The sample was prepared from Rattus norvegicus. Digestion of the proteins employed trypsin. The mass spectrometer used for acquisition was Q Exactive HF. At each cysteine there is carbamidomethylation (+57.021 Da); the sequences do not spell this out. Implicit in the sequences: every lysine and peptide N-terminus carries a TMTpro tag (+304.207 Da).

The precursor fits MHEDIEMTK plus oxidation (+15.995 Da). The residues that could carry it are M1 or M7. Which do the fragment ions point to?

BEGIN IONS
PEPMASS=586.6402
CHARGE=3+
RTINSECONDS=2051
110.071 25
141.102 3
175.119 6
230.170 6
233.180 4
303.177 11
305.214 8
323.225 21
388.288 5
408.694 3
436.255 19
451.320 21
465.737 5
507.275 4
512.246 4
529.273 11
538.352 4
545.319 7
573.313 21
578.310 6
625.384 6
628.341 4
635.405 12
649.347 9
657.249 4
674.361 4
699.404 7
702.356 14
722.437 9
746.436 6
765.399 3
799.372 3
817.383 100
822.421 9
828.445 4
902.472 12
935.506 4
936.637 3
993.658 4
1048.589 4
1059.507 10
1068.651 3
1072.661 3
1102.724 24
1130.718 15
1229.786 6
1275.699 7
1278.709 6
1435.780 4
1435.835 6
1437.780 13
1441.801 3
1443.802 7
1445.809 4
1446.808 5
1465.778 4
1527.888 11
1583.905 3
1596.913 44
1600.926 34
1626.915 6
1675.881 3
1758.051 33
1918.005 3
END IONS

Ion(s) b1 at 436.255, b2 at 573.313 and b4 at 817.383: match for M7, no match for M1. MHEDIEM[Oxidation]TK, with M7 as the site.

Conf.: 0.99
Annotated peaks:
mz,ion
110.071,H immonium
305.214,whole tag
436.255,b1
451.320,y1
465.737,b5^2
545.319,a2
573.313,b2
635.405,y3-CH4SO
674.361,a3
699.404,y3
702.356,b3
799.372,b4-H2O
817.383,b4
828.445,y4
1059.507,b6